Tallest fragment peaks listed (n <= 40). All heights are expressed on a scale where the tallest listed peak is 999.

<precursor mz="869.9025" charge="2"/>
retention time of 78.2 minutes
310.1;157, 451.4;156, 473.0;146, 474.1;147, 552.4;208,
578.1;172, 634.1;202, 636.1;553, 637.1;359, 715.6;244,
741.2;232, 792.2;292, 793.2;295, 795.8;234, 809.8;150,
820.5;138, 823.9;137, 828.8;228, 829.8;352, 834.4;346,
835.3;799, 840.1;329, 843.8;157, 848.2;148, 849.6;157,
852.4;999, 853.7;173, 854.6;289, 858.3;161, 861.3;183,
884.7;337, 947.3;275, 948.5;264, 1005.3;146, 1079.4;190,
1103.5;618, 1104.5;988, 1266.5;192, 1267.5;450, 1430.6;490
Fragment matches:
310.1,y2 +C[Carbamidomethyl]M
473.0,y3 +Y
636.1,y4 +Y
792.2,y6 +GV
848.2,b5
947.3,b6 +V
1103.5,b8 +GV
1266.5,b9 +Y
Best candidate: [TMTpro]-VEAEDVGVYYC[Carbamidomethyl]M
Posterior probability: 80%
Other possibilities: anything else - 20%
Observed mass: 1737.790 Da

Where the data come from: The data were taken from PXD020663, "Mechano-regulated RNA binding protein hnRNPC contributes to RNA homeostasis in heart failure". Taxon: Homo sapiens. Digestion enzyme: trypsin. Precursors were fragmented using CID; instrument: Orbitrap Fusion Lumos. Expect fragment mass errors of up to 0.5 m/z.